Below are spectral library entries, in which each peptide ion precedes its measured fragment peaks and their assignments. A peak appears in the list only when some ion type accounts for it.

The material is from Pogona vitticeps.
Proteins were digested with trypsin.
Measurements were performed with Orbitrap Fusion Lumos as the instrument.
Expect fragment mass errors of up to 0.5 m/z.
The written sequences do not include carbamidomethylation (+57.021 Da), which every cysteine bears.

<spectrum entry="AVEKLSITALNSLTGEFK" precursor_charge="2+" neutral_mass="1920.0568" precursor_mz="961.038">
<masses>171.28 294.34 300.26 428.38 480.39 513.47 523.45 541.46 581.45 610.49 628.46 694.51 723.63 741.55 781.54 802.67 811.78 824.60 842.60 878.43 895.54 913.59 1008.61 1026.69 1079.68 1140.71 1162.72 1180.67 1293.74 1340.88 1362.74 1380.78 1475.81 1493.85 1621.88</masses>
<heights>68 85 69 81 111 68 132 241 171 85 132 98 91 93 151 74 149 65 78 67 230 83 232 84 305 71 98 737 331 68 141 999 84 484 90</heights>
<ion>"b2" "y2" "b3" "b4" "y4" "a5" "b5-H2O" "b5" "y5" "b6-H2O" "b6" "y6" "b7-H2O" "b7" "y7" "y15-H2O++" "y15++" "b8-H2O" "b8" "y8-NH3" "y8" "b9" "y9" "b10" "y10" "b11" "y11-H2O" "y11" "y12" "b13" "y13-H2O" "y13" "y14-H2O" "y14" "y15"</ion>
</spectrum>
Assignment confidence: almost certain

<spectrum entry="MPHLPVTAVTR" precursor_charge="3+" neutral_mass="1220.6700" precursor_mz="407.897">
<masses>175.09 240.20 276.24 366.20 372.21 375.28 376.25 446.30 479.33 497.27 547.35 576.30 646.48 675.41 743.44</masses>
<heights>250 98 345 217 179 543 159 707 508 113 999 207 114 105 329</heights>
<ion>"y1" "b4++" "y2" "b3" "y7++" "y3" "y3 M+1" "y4" "b4" "y9++" "y5" "b5" "y6" "b6" "y7"</ion>
</spectrum>
Assignment confidence: almost certain

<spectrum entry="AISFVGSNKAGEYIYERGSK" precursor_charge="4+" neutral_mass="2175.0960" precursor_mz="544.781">
<masses>505.57 553.89 586.91 644.43 664.89 739.48 801.64 830.18 852.50 879.69 1201.60 1272.63</masses>
<heights>309 239 371 180 453 373 206 999 185 842 198 208</heights>
<ion>"y13+++" "y15+++" "y16+++" "b7-H2O" "y18+++" "y6" "y14++" "y15++" "y7" "y16++" "y10" "y11"</ion>
</spectrum>
Assignment confidence: almost certain

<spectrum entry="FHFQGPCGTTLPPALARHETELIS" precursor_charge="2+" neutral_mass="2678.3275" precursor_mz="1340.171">
<masses>285.28 432.32 560.40 617.41 931.54 984.66 1014.53 1055.62 1059.93 1115.58 1116.54 1124.94 1133.62 1168.68 1174.87 1198.53 1228.67 1239.70 1246.65 1415.77 1433.82 1528.81 1546.87 1647.91 1748.92 1805.95 1851.92 1965.97</masses>
<heights>168 146 83 73 33 47 46 71 85 38 96 34 66 74 166 153 159 39 251 92 999 32 125 139 64 90 34 32</heights>
<ion>"b2" "b3" "b4" "b5" "b8" "y8" "b9-H2O" "y9" "b19++" "b10-H2O" "b10-NH3" "y21++" "b10" "y10" "b21++" "y22++" "b11-H2O" "y11" "b11" "y13-H2O" "y13" "y14-H2O" "y14" "y15" "y16" "y17" "b17" "y18"</ion>
</spectrum>
Assignment confidence: almost certain